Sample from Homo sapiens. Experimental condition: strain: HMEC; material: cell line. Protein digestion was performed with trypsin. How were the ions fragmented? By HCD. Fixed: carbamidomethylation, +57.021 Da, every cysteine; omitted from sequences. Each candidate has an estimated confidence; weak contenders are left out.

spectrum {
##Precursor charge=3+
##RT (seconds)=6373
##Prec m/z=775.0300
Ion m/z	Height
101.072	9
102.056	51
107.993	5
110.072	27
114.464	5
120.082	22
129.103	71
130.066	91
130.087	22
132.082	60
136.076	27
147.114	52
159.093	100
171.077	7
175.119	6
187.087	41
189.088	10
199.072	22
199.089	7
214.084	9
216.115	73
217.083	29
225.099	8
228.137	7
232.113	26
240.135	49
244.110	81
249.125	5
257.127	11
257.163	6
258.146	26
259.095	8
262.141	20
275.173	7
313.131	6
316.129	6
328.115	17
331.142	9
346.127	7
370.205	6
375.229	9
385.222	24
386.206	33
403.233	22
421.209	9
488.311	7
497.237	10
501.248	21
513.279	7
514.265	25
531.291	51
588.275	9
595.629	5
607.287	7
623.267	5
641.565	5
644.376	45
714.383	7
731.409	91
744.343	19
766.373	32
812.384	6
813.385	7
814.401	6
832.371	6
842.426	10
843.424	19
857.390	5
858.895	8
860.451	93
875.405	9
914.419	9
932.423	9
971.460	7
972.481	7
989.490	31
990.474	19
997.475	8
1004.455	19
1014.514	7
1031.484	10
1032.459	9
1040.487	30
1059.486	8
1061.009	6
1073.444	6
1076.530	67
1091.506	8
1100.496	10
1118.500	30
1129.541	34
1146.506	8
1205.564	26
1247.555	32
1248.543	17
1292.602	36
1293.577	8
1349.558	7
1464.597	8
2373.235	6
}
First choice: GWSYIHSTWESEESLQQQK, firm, 99%
PTMs: none
Chemical formula: C103H147N27O35
Matched intensity: 67%
Protein match: Chromodomain-helicase-DNA-binding protein 2 (CHD2, O14647)
Residues: 313-331
Taxon: Homo sapiens
Measured neutral mass: 2322.068 Da
Fragment assignments: 159.093 -> W immonium, 860.451 -> y(7), 731.409 -> y(6), 244.110 -> b(2), 216.115 -> a(2), 129.103 -> y(1)-18, 1076.530 -> y(9), 147.114 -> y(1), 531.291 -> y(4), 102.056 -> E immonium, 644.376 -> y(5), 386.206 -> y(3)-17, 1247.555 -> b(10), 989.490 -> y(8), 1118.500 -> b(9), 1040.487 -> y(17)^2, 217.083 -> int ES, 136.076 -> Y immonium, 110.072 -> H immonium, 1205.564 -> y(10), 258.146 -> y(2)-17, 514.265 -> y(4)-17, 385.222 -> y(3)-18, 130.087 -> y(1)-17, 403.233 -> y(3), 199.072 -> int ES-18, 501.248 -> int SYIH, 744.343 -> b(6), 843.424 -> y(7)-17, 328.115 -> int ESE-18, 257.127 -> int QQ, 189.088 -> int ST, 842.426 -> y(7)-18, 1100.496 -> b(9)-18, 1031.484 -> y(17)-18^2, 932.423 -> b(8), 331.142 -> b(3), 101.072 -> Q immonium, 914.419 -> b(8)-18, 1059.486 -> y(9)-17, 858.895 -> y(14)^2, 259.095 -> int EE, 225.099 -> int HS, 972.481 -> y(8)-17, 513.279 -> y(4)-18, 275.173 -> y(2), 714.383 -> y(6)-17, 607.287 -> b(5), 346.127 -> int ESE, 171.077 -> int ST-18, 257.163 -> y(2)-18, 313.131 -> b(3)-18, 316.129 -> int WE